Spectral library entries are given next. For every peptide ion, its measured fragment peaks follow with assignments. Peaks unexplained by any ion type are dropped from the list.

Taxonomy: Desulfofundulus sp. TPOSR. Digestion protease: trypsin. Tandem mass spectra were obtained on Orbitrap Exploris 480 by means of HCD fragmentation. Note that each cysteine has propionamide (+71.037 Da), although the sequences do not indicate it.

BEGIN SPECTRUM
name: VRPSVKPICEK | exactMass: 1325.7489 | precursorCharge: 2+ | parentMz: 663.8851
mass/charge rel. int.   Ion
1180.663    205         b10
1071.591    675         y9
1051.625    137         b9
877.562     602         b8
849.571     342         a8
788.443     151         y6
667.427     1000        b6
660.338     699         y5
654.880     516         precursor-H2O++
590.832     386         b10++
539.333     204         b5
536.297     215         y9++
526.316     219         b9++
450.203     643         y3
276.158     243         y2
256.178     468         b2
239.151     808         b2-NH3
147.114     227         y1
130.087     122         y1-NH3
129.103     301         y1-H2O
END SPECTRUM
Match confidence: 0.99

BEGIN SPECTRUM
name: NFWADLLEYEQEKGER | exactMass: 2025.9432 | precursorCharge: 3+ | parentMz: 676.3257
mass/charge rel. int.   Ion
1280.607    230         y10
1167.535    490         y9
1038.492    376         y8
883.430     511         y14++
875.420     354         y7
874.920     106         y14-NH3++
790.389     609         y13++
754.867     316         y12++
746.375     221         y6
697.354     235         y11++
640.809     253         y10++
618.330     101         y5
584.264     237         y9++
519.748     190         y8++
489.285     88          y4
448.201     179         b3
373.152     147         internal-WAD
361.188     149         y3
342.205     123         internal-DLL
300.158     117         internal-ADL
262.120     270         b2
234.125     1000        a2
175.119     267         y1
159.092     525         imm. W
136.076     389         imm. Y
120.081     407         imm. F
END SPECTRUM
Match confidence: 0.99

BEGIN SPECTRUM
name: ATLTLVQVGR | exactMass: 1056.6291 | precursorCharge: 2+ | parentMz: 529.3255
mass/charge rel. int.   Ion
885.556     395         y8
772.471     1000        y7
671.425     567         y6
558.338     652         y5
459.270     323         y4
434.279     83          y8-H2O++
387.225     113         b4
369.219     159         b4-H2O
331.213     115         y3
286.179     80          b3
175.120     198         y1
173.093     540         b2
145.098     450         a2
101.072     80          imm. Q
END SPECTRUM
Match confidence: 0.99

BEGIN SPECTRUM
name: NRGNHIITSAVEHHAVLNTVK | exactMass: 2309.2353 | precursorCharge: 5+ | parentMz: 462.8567
mass/charge rel. int.   Ion
881.522     248         y8
753.412     148         y14++
744.474     224         y7
715.870     206         b13++ M+1
715.370     189         b13++
702.888     95          y13++
692.367     230         b6
659.369     140         y12++
647.345     87          b12++ M+1
646.837     79          b12++
623.852     314         y11++
579.974     270         b16+++ M+1
579.637     215         b16+++
579.277     907         b5
565.308     251         y10-H2O++
546.616     603         b15+++
532.787     145         b10++
523.780     600         b10-H2O++
522.938     311         b14+++
509.795     210         y9++
497.267     246         b9++
488.261     498         b9-H2O++
453.751     356         b8++
444.746     398         b8-H2O++
444.249     134         y4-NH3
442.217     120         b4
441.267     147         y8++
403.227     683         b7++
347.232     146         y3
346.684     1000        b6++
290.142     599         b5++
267.111     126         internal-EH
249.099     84          internal-EH-H2O
246.182     138         y2
215.141     83          internal-IT
147.113     342         y1
136.077     97          b2++
130.087     223         y1-NH3
129.103     287         y1-H2O
110.072     653         imm. H
102.056     83          imm. E
END SPECTRUM
Match confidence: 0.99

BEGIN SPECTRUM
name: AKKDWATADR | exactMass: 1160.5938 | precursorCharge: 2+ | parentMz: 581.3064
mass/charge rel. int.   Ion
987.503     109         b9
962.476     714         y8
834.379     1000        y7
719.348     745         y6
700.376     91          b6
572.301     129         precursor-H2O++
545.786     125         y9++
533.269     307         y5
481.740     658         y8++
473.227     83          y8-NH3++
462.228     124         y4
273.121     86          y2-NH3
200.141     288         b2
175.120     229         y1
END SPECTRUM
Match confidence: 0.99